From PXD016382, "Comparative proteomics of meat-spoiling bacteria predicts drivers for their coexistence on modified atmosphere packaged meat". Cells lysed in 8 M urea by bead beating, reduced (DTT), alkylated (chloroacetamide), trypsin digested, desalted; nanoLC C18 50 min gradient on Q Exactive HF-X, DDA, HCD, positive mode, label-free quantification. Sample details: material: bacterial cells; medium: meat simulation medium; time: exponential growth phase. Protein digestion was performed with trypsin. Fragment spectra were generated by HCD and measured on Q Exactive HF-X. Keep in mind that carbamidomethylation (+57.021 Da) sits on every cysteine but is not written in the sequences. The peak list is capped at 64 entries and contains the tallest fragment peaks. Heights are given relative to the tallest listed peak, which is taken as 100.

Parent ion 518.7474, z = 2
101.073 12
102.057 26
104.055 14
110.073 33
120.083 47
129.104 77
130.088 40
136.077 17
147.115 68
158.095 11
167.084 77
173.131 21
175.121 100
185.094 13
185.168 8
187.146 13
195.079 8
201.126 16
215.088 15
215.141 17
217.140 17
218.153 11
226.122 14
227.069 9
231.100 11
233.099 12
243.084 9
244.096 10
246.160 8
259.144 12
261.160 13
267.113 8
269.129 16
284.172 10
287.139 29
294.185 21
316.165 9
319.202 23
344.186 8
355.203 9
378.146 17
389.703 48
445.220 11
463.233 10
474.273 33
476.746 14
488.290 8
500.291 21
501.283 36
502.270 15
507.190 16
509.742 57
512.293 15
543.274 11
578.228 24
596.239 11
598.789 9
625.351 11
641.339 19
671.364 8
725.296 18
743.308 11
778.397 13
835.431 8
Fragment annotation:
m/z 147.12: y1
m/z 294.19: y2
m/z 512.29: y4
m/z 641.34: y5
m/z 778.40: y6
m/z 389.70: y6 2+
m/z 596.24: b5
m/z 743.31: b6
m/z 129.10: y1-H2O
m/z 130.09: y1-NH3
m/z 445.22: y7-H2O 2+
m/z 378.15: b3-H2O
m/z 507.19: b4-H2O
m/z 578.23: b5-H2O
m/z 725.30: b6-H2O
m/z 102.06: a1
m/z 231.10: a2
m/z 509.74: precursor-H2O 2+
m/z 110.07: Imm-H
m/z 120.08: Imm-F
Putative peptide: EEHEAFFK - 0.99
Modifications: none; Elemental formula: C48H65N11O15; Mass error: +13.6 ppm; Explained intensity: 44%; Bond coverage: 6 of 7; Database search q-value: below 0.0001; Observed mass: 1035.480 Da